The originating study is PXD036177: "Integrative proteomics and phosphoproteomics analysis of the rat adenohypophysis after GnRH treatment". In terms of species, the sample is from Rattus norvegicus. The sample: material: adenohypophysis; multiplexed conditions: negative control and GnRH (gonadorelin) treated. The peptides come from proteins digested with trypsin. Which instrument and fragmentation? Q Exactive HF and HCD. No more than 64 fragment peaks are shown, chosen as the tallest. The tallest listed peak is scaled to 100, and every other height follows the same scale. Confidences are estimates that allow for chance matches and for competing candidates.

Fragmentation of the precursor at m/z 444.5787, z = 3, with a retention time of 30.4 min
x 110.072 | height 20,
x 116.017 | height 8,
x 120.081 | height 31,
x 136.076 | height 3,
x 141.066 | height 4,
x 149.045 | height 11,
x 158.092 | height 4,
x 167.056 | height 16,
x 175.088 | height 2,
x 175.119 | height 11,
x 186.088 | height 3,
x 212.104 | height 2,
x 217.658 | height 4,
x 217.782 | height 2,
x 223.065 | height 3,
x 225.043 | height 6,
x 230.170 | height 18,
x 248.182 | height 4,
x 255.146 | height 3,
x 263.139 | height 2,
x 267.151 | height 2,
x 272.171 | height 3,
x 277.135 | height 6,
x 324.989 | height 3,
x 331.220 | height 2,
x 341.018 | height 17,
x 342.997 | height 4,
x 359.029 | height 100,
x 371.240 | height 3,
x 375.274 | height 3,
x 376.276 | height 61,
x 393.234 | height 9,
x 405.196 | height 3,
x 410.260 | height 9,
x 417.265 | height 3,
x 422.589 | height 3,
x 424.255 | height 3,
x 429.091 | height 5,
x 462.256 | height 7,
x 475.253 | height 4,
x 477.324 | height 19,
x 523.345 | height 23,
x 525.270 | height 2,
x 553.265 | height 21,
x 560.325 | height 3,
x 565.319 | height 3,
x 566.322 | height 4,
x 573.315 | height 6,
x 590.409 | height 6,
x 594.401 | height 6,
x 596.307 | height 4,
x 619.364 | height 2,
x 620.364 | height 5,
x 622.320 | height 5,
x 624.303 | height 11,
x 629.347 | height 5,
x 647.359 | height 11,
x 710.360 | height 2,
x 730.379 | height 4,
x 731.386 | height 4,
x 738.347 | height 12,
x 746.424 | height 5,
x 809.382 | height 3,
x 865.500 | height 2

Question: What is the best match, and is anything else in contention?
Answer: [+229.1629]-YC[+57.0215]ANAFK[+229.1629]
Posterior probability: 0.99

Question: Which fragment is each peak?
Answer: y1 (376.28), imm(F) (120.08), y2 (523.35), b2 (553.27), whole tag (230.17), b4 (738.35), b3 (624.30), b1 (393.23), a3 (596.31), b5 (809.38), imm(Y) (136.08), a2 (525.27)

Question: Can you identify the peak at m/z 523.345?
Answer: That peak, m/z 523.345, is y2: the last 2 residues (FK), charge 1+.